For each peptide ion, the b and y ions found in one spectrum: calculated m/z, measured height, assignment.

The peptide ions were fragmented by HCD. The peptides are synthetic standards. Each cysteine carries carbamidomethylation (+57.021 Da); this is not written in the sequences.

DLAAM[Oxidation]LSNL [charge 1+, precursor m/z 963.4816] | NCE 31
229.1183 25 [b2]
246.1448 6 [y2]
300.1554 63 [b3]
333.1768 6 [y3]
371.1925 100 [b4]
446.2609 10 [y4]
518.2279 93 [b5]
593.2963 9 [y5]
631.3120 38 [b6]
718.3440 19 [b7]

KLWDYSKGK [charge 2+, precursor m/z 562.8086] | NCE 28
147.1128 9 [y1]
204.1343 20 [y2]
242.1863 18 [b2]
332.2292 7 [y3]
419.2613 8 [y4]
428.2656 7 [b3]
442.2191 3 [y7++]
489.7558 2 [b8++]
498.7611 11 [y8++]
543.2925 15 [b4]
582.3246 27 [y5]
697.3515 25 [y6]
706.3559 4 [b5]
793.3879 5 [b6]
883.4308 100 [y7]
921.4828 14 [b7]
978.5043 11 [b8]
996.5149 64 [y8]

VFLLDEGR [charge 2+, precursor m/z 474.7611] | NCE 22
232.1404 4 [y2]
247.1441 100 [b2]
351.6927 14 [y6++]
360.2282 29 [b3]
361.1830 8 [y3]
425.2269 12 [y7++]
473.3122 4 [b4]
476.2100 35 [y4]
589.2940 53 [y5]
702.3781 100 [y6]
849.4465 12 [y7]

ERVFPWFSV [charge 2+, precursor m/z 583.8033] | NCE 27
118.0863 12 [y1]
205.1183 83 [y2]
286.1510 2 [b2]
315.1739 6 [b5++]
352.1867 10 [y3]
385.2194 4 [b3]
408.2136 15 [b6++]
481.7478 17 [b7++]
525.2638 18 [b8++]
532.2878 44 [b4]
538.2660 1 [y4]
629.3406 5 [b5]
635.3188 16 [y5]
782.3872 1 [y6]
815.4199 98 [b6]
962.4883 100 [b7]
1049.5204 15 [b8]

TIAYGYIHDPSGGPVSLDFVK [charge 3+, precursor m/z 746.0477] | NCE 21
147.1128 2 [y1]
215.1390 35 [b2]
286.1761 15 [b3]
393.2496 1 [y3]
449.2395 4 [b4]
452.7606 6 [y8++]
481.2713 1 [y9++]
601.8244 2 [y12++]
609.7931 1 [b11++]
659.3379 2 [y13++]
666.8146 1 [b13++]
708.3926 5 [y6]
727.8674 3 [y14++]
784.4094 2 [y15++]
865.9410 3 [y16++]
894.4518 24 [y17++]
904.5139 2 [y8]
961.5353 1 [y9]
975.9835 27 [y18++]
1011.5020 100 [y19++]
1018.5568 3 [y10]
1034.4941 1 [b9]
1068.0441 1 [y20++]
1202.6416 5 [y12]
1317.6685 2 [y13]
1332.6219 1 [b13]

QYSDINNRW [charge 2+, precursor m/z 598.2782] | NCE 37
205.0972 6 [y1]
292.1292 5 [b2]
361.1983 10 [y2]
379.1612 2 [b3]
475.2412 19 [y3]
496.2332 20 [b8++]
589.2841 95 [y4]
702.3682 76 [y5]
817.3951 31 [y6]
904.4272 100 [y7]
1067.4905 16 [y8]

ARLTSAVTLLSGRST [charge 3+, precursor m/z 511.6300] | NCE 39
120.0655 3 [y1]
207.0975 4 [y2]
228.1455 3 [b2]
300.6768 2 [b6++]
350.2110 1 [b7++]
363.1987 2 [y3]
400.7349 10 [b8++]
420.2201 30 [y4]
442.2773 2 [b4]
507.2521 100 [y5]
529.3093 11 [b5]
600.3464 61 [b6]
620.3362 69 [y6]
699.4148 27 [b7]
733.4203 18 [y7]
800.4625 27 [b8]
834.4680 12 [y8]
913.5466 11 [b9]

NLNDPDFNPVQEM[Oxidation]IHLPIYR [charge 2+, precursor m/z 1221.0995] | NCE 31
175.1190 11 [y1]
228.1343 13 [b2]
338.1823 7 [y2]
342.1772 4 [b3]
451.2664 3 [y3]
457.2041 10 [b4]
548.3191 100 [y4]
661.4032 25 [y5]
669.2839 1 [b6]
756.4056 8 [y12++]
798.4621 24 [y6]
813.4271 3 [y13++]
816.3522 7 [b7]
886.9612 3 [y14++]
911.5461 9 [y7]
930.3952 5 [b8]
993.0011 19 [y16++]
1058.5815 5 [y8]
1187.6241 7 [y9]
1315.6827 8 [y10]
1414.7511 2 [y11]
1511.8040 21 [y12]
1625.8468 4 [y13]
1893.8800 2 [b16]

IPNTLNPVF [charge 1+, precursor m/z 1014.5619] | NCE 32
211.1441 11 [b2]
265.1547 6 [y2]
325.1870 15 [b3]
362.2074 36 [y3]
426.2347 80 [b4]
476.2504 18 [y4]
539.3188 30 [b5]
653.3617 100 [b6]
690.3821 2 [y6]
750.4145 9 [b7]
849.4828 11 [b8]
901.4778 10 [y8]

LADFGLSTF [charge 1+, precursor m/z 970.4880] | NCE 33
166.0863 10 [y1]
185.1284 17 [b2]
267.1339 31 [y2]
300.1554 89 [b3]
354.1660 11 [y3]
447.2238 6 [b4]
504.2453 100 [b5]
524.2715 4 [y5]
617.3293 30 [b6]
671.3399 6 [y6]
704.3614 10 [b7]

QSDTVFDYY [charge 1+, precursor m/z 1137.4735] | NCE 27
216.0979 25 [b2]
331.1248 42 [b3]
345.1445 55 [y2]
432.1725 100 [b4]
460.1714 12 [y3]
531.2409 93 [b5]
607.2399 22 [y4]
678.3093 32 [b6]
706.3083 5 [y5]
793.3363 62 [b7]
956.3996 30 [b8]

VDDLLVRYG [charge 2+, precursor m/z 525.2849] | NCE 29
215.1026 50 [b2]
239.1026 9 [y2]
330.1296 85 [b3]
395.2037 37 [y3]
406.2372 3 [b7++]
443.2137 15 [b4]
494.2722 91 [y4]
556.2977 9 [b5]
607.3562 100 [y5]
655.3661 2 [b6]
720.4403 38 [y6]
811.4672 9 [b7]
835.4672 77 [y7]
950.4942 62 [y8]